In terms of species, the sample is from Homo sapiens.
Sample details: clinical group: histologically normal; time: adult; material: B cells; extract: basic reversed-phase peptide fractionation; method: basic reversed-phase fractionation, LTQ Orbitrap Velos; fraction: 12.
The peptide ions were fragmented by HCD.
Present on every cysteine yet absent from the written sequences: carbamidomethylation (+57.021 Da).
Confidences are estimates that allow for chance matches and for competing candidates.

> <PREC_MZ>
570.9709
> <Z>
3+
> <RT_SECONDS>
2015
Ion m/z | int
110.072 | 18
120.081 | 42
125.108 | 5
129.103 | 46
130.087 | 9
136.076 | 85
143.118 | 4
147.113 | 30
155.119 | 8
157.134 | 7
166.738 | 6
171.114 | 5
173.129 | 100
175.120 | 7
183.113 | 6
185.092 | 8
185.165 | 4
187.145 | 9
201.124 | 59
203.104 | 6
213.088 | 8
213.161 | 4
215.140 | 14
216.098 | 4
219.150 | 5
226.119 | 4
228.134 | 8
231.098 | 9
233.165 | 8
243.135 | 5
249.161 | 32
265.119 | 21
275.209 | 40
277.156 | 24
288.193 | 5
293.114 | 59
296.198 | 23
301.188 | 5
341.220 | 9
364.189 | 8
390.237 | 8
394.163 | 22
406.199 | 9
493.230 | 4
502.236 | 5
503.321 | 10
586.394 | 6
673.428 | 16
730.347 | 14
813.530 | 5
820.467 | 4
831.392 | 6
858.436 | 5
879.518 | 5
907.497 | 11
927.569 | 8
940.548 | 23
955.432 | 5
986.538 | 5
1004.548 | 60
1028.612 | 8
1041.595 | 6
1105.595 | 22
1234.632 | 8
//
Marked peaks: 147.113 = y1 +K, 275.209 = y2 +K, 390.237 = y3 +D, 503.321 = y4 +L, 673.428 = y6 +GL, 820.467 = y7 +M(ox), 907.497 = y8 +S, 1004.548 = y9 +P, 1105.595 = y10 +T, 1234.632 = y11 +E, 201.124 = b2 +LS, 129.103 = y1-H2O, 130.087 = y1-NH3, 940.548 = y9-CH4SO, 986.538 = y9-H2O, 1041.595 = y10-CH4SO, 183.113 = b2-H2O, 296.198 = b3-H2O, 173.129 = a2, 143.118 = int. GL-CO, 171.114 = int. GL, 185.092 = int. PS, 203.104 = int. ET-CO, 213.088 = int. ET-H2O, 231.098 = int. ET, 249.161 = int. IY-CO, 265.119 = int. YE-CO, 277.156 = int. IY, 293.114 = int. YE, 364.189 = int. SIY, 394.163 = int. YET, 406.199 = int. IYE, 493.230 = int. SIYE, 502.236 = int. PSM(ox)GL, 136.076 = imm(Y)
Sequence: LSIYETPSM(ox)GLLDKK
Probability correct: 99%
PTMs: oxidation on M9 | Formula: C76H127N17O25S | Calculated mass: 1709.8910 Da | Protein match: Eukaryotic translation initiation factor 3 subunit B (EIF3B, P55884) | Organism: Homo sapiens | Neutral mass: 1709.891 Da | Order not shown by the fragments: L1-S2, I3-Y4, G10-L11